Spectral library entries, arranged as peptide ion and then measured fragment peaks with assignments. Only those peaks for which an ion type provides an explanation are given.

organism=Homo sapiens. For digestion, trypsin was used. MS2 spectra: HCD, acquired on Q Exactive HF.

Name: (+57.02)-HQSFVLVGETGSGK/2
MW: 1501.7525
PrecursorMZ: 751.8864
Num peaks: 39
110.072 14 imm H
120.081 13 imm F
129.102 35 y1-H2O
130.087 13 y1-NH3
131.082 4 internal-TG-CO
147.113 25 y1
159.077 5 internal-TG
167.093 100 a1
186.125 5 y2-H2O
195.088 9 b1
204.135 15 y2
291.167 10 y3
306.119 15 b2-NH3
323.146 43 b2
348.189 13 y4
410.177 5 b3
449.237 22 y5
557.241 5 b4
578.285 4 y6
617.287 5 y7-H2O
635.300 32 y7
639.291 4 b5-NH3
656.315 16 b5
716.360 4 y8-H2O
734.370 40 y8
742.886 19 prec-H2O++
743.378 18 prec-NH3++
769.399 18 b6
847.455 14 y9
868.468 17 b7
925.491 6 b8
946.515 6 y10
1054.531 8 b9
1093.584 8 y11
1162.605 4 y12-H2O
1180.621 35 y12
1290.665 5 y13-H2O
1291.660 9 y13-NH3
1308.686 18 y13
Match confidence: 90%

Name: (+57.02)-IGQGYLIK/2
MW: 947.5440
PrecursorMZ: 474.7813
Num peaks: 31
84.045 4 imm Q-NH3
84.081 9 imm K-NH3
86.097 52 imm L/I
101.071 4 imm Q
129.102 13 y1-H2O
130.086 6 y1-NH3
136.076 4 imm Y
143.118 100 a1
147.113 13 y1
158.092 3 internal-GQ-CO
186.087 2 internal-GQ
200.139 5 a2
228.135 7 b2
242.187 1 y2-H2O
260.197 8 y2
334.177 5 internal-GYL
349.150 2 internal-QGY
356.195 1 b3
373.280 4 y3
406.173 2 internal-GQGY
447.260 1 internal-GYLI
462.234 2 internal-QGYL
536.345 1 y4
548.284 2 a5
576.281 2 b5
593.366 10 y5
689.365 1 b6
704.398 4 y6-NH3
721.424 6 y6
761.419 2 y7-NH3
778.446 32 y7
Match confidence: 85%